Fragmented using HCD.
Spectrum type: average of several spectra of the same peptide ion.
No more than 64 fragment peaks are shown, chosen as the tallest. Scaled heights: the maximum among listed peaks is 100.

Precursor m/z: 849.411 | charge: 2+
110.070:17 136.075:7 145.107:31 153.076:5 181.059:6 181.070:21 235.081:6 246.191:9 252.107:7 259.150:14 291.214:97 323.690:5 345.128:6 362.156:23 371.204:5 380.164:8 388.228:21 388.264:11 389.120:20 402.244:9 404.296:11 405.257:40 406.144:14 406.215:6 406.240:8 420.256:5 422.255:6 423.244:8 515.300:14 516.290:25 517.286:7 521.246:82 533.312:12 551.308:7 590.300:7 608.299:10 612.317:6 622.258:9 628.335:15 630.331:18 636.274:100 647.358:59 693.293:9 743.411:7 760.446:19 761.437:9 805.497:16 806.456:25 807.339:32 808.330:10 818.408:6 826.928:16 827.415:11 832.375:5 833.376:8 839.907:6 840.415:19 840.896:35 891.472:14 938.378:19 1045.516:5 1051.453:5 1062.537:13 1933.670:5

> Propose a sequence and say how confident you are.
#1 [iTRAQ4plex]-NFDDGNMLNQNK[iTRAQ4plex], probability 0.99

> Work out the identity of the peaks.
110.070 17 unknown
136.075 7 unknown
145.107 31 cleaved tag
153.076 5 unknown
181.059 6 unknown
181.070 21 unknown
235.081 6 unknown
246.191 9 unknown
252.107 7 unknown
259.150 14 b1
291.214 97 y1
323.690 5 unknown
345.128 6 unknown
362.156 23 unknown
371.204 5 unknown
380.164 8 unknown
388.228 21 y2-NH3
388.264 11 unknown
389.120 20 unknown
402.244 9 unknown
404.296 11 unknown
405.257 40 y2
406.144 14 unknown
406.215 6 b2
406.240 8 unknown
420.256 5 unknown
422.255 6 unknown
423.244 8 unknown
515.300 14 y3-H2O
516.290 25 y3-NH3
517.286 7 y3-NH3 isotope
521.246 82 b3
533.312 12 y3
551.308 7 unknown
590.300 7 unknown
608.299 10 unknown
612.317 6 unknown
622.258 9 unknown
628.335 15 unknown
630.331 18 y4-NH3
636.274 100 b4
647.358 59 y4
693.293 9 b5
743.411 7 y5-NH3
760.446 19 y5
761.437 9 y5 isotope
805.497 16 unknown
806.456 25 unknown
807.339 32 b6
808.330 10 b6 isotope
818.408 6 unknown
826.928 16 unknown
827.415 11 unknown
832.375 5 unknown
833.376 8 unknown
839.907 6 unknown
840.415 19 parent-H2O++
840.896 35 parent-NH3++
891.472 14 y6
938.378 19 b7
1045.516 5 y8-NH3
1051.453 5 b8
1062.537 13 y8
1933.670 5 unknown

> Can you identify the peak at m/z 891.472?
The peak at m/z 891.472 is y6: the last 6 residues (MLNQNK), charge 1+.

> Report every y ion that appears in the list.
y1, y2, y3, y4, y5, y6 and y8.

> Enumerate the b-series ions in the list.
b1, b2, b3, b4, b5, b6, b7 and b8.